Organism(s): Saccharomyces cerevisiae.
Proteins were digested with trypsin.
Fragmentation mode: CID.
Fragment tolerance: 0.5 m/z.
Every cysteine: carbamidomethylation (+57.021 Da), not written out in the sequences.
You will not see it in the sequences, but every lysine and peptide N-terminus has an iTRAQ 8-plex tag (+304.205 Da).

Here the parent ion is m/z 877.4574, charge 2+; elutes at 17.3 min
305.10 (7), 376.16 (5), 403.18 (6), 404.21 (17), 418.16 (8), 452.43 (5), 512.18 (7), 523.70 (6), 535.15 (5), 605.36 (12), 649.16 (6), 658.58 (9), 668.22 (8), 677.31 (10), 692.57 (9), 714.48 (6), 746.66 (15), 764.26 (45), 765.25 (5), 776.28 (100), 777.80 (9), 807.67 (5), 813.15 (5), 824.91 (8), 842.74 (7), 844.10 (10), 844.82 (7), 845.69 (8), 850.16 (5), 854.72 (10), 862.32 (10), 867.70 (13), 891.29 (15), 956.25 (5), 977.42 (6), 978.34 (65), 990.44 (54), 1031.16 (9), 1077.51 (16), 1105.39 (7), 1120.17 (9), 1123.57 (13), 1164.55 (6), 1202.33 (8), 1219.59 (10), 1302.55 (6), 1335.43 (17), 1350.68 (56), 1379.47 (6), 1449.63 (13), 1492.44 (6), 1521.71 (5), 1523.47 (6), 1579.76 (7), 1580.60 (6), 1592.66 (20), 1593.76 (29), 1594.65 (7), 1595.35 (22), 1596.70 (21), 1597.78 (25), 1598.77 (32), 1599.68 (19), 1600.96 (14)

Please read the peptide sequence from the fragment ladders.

With m/z 877.4574 and charge 2+, the precursor has a neutral mass of 1752.900 Da.

y-ion ladder, read starting at the C-terminus, from H2O plus a proton (19.018):
y 677.31: +658.29 = an unresolved gap
y 776.28: +98.97 = V
y 891.29: +115.01 = D
y 990.44: +99.15 = V
y 1105.39: +114.95 = D
y 1219.59: +114.20 = N
y 1350.68: +131.09 = M
Beyond the last y ion, up to the whole peptide (MH+): 403.23 = V with the terminal +304.21

Take a proton (1.007) as the start and read the b series from the N-terminus:
b1 404.21: +403.20 = V with the terminal +304.21
b2 535.15: +130.94 = M
b3 649.16: +114.01 = N
b4 764.26: +115.10 = D
b6 978.34: +214.08 = tentatively D + V, or L/I + T, order unknown
b7 1077.51: +99.17 = V
b8 1164.55: +87.04 = S
b10 1379.47: +214.92 = tentatively N + T, or Q + S, order unknown
b12 1579.76: +200.29 = tentatively A + E, or L/I + S, or T + V, order unknown
From the last b ion up to MH+ less water: 156.14 = R

These steps get as far as VMNDVDVS[214.92][200.29]R, leaving the gaps open.

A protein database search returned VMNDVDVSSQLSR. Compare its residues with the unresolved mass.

- SQ: calculated 215.091, observed 214.92
- LS: calculated 200.116, observed 200.29
Calculated mass 1752.898 Da; observed 1752.900 Da.

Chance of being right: 0.99
Interpreted peaks:
677.31  y6
776.28  y7
891.29  y8
990.44  y9
1105.39  y10
1219.59  y11
1350.68  y12
404.21  b1
535.15  b2
649.16  b3
764.26  b4
978.34  b6
1077.51  b7
1164.55  b8
1379.47  b10
1579.76  b12
376.16  a1
765.25  b4+i
1580.60  b12+i